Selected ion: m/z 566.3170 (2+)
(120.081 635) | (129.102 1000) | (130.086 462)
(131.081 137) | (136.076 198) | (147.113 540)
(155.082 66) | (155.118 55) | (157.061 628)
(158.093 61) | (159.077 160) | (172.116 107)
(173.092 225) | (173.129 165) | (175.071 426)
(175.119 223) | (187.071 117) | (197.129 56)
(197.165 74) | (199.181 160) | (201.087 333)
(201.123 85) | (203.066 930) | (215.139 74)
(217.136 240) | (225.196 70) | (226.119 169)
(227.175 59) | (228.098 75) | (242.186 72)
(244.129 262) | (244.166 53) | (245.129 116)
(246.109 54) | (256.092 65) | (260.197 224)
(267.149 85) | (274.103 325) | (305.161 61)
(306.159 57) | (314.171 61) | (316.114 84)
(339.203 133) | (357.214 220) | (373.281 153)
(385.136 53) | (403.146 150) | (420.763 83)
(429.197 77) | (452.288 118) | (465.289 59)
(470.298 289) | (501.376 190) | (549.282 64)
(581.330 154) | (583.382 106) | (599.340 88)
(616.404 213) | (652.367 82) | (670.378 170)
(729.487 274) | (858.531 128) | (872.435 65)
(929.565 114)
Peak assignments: 147.113: y1 | 260.197: y2 | 373.281: y3 | 501.376: y4 | 616.404: y5 | 729.487: y6 | 858.531: y7 | 929.565: y8 | 465.289: y8++ | 203.066: b2 | 274.103: b3 | 403.146: b4 | 872.435: b8 | 129.102: y1-H2O | 130.086: y1-NH3 | 242.186: y2-H2O | 420.763: y7-H2O++ | 256.092: b3-H2O | 385.136: b4-H2O | 175.071: a2 | 246.109: a3 | 314.171: int AEL | 316.114: int DAE | 357.214: int LDK | 429.197: int DAEL | 470.298: int LDKL
Leading candidate: SDAELDKLLK
Confidence: almost certain
Molecular formula: C49H86N12O18; Theoretical neutral mass: 1130.6183 Da; Mass error: +1.0 ppm; Matched intensity: 52%; Bonds covered: 8 of 9; Protein's organism: Treponema denticola; Neutral mass: 1130.619 Da; Residues whose order the peaks leave open: S1-D2

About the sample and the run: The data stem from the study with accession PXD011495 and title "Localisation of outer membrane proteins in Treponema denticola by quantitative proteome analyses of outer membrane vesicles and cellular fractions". Species: Treponema denticola ATCC 35405. Recorded for this sample: strain: ATCC 35405. Protein digestion was performed with trypsin. The instrument used was Q Exactive.